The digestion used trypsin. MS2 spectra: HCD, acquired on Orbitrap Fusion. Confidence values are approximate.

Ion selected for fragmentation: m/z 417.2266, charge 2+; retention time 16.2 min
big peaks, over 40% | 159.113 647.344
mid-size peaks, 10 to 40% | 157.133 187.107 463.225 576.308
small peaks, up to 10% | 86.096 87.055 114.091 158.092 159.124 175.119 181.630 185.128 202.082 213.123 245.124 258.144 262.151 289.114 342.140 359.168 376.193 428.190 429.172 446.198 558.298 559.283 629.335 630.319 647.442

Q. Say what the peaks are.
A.
86.096 → L/I immonium
87.055 → N immonium
157.133 → int AI-CO
158.092 → y(1)-NH3
159.113 → a(2)
175.119 → y(1)
185.128 → int AI
187.107 → b(2)
202.082 → int SN
245.124 → y(2)-NH3
258.144 → b(3)
262.151 → y(2)
289.114 → int SNS
359.168 → y(3)-NH3
376.193 → y(3)
446.198 → y(4)-NH3
463.225 → y(4)
558.298 → y(5)-H2O
559.283 → y(5)-NH3
576.308 → y(5)
629.335 → y(6)-H2O
630.319 → y(6)-NH3
647.344 → y(6)

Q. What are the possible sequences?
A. SVAISNSR (0.99)

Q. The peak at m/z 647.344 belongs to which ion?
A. m/z 647.344 corresponds to y(6), i.e. the last 6 residues (AISNSR), charge 1+.

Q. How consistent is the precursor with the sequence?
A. By calculation the m/z is 417.2274, which means an error of -2.0 ppm.